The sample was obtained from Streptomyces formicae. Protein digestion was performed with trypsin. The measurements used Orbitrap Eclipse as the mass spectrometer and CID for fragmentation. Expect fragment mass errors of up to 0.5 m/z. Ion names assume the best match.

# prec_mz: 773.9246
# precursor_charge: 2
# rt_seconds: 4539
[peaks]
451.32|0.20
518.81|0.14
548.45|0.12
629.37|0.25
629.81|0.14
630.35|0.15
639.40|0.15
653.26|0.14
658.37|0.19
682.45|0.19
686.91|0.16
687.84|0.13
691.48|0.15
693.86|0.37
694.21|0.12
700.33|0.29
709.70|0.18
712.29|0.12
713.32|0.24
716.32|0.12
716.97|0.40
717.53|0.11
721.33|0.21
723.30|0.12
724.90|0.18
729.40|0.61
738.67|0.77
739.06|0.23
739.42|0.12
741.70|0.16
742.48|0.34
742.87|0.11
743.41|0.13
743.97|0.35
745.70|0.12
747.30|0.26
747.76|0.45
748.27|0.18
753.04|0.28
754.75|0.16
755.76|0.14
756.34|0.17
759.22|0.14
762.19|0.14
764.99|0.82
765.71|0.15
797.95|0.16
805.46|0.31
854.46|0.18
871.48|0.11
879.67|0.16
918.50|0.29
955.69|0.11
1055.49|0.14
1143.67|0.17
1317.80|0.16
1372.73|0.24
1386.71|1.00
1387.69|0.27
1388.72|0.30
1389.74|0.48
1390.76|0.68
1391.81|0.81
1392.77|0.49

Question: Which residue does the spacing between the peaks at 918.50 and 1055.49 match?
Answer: Observed 136.99, residue mass 137.06, matched to histidine (H).

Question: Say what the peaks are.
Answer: 629.37 is y5 | 742.48 is y6 | 871.48 is y7 | 805.46 is b4 | 918.50 is b5 | 1055.49 is b6 | 1372.73 is b9 | 854.46 is y7-NH3 | 658.37 is b3-H2O | 764.99 is prec-H2O²⁺

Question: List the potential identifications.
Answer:
- [TMTpro]-GWQEIHGFLR [0.99]

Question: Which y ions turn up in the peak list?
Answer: y5, y6 and y7.